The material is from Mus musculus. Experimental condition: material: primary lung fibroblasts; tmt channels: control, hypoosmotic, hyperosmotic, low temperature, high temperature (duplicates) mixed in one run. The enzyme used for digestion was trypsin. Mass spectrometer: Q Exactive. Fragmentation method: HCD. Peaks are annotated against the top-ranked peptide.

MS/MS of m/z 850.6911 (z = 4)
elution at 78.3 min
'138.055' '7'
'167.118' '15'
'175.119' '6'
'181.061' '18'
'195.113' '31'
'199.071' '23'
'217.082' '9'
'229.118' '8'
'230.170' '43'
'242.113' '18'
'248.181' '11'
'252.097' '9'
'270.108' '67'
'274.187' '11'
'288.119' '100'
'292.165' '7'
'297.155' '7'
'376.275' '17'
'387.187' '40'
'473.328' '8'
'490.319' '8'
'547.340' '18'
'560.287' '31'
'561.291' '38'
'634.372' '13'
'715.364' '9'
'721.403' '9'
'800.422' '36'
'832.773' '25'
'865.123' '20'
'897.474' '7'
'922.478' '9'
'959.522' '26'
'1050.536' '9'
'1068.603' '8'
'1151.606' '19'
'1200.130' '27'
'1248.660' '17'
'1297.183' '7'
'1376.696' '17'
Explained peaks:
- 376.275: y1 +K[TMT6plex]
- 490.319: y2 +N
- 547.340: y3 +G
- 634.372: y4 +S
- 721.403: y5 +S
- 922.478: y8 +GGS
- 1050.536: y10 +GA
- 561.291: y11++ +A
- 1376.696: y14 +PSA
- 959.522: y17++ +PSK[TMT6plex]
- 1151.606: y21++
- 1200.130: y22++ +P
- 800.422: y22+++
- 1248.660: y23++ +P
- 832.773: y23+++
- 1297.183: y24++ +P
- 865.123: y24+++
- 897.474: y25+++ +P
- 217.082: b2 +[Acetyl]-SS
- 288.119: b3 +A
- 387.187: b4 +V
- 199.071: b2-H2O
- 270.108: b3-H2O
- 167.118: internal-PP-CO
- 195.113: internal-PP
- 229.118: internal-VE
- 292.165: internal-PPP
- 230.170: intact tag
ID: [Acetyl]-SSAVEPPPPPPPESAPSK[TMT6plex]PSAAGAGGSSSGNK[TMT6plex]
Probability correct: 0.99
PTMs: acetylation on the N-terminus, a TMT 6/10/11-plex tag on K18 and a TMT 6/10/11-plex tag on K32
Molecular formula: C141[13C]8H237N37[15N]2O51
Calculated monoisotopic mass: 3398.7360 Da
Error: -0.2 ppm
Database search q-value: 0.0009
Protein: SWI/SNF-related matrix-associated actin-dependent regulator of chromatin subfamily A member 5 (Smarca5, Q91ZW3)
Position in protein: 2-33
Protein's organism: Mus musculus
Neutral mass: 3398.735 Da
Order taken from the database: S1-S2, E5-P7, P12-A15, P16-K18, P19-A21, G23-A24, G25-S27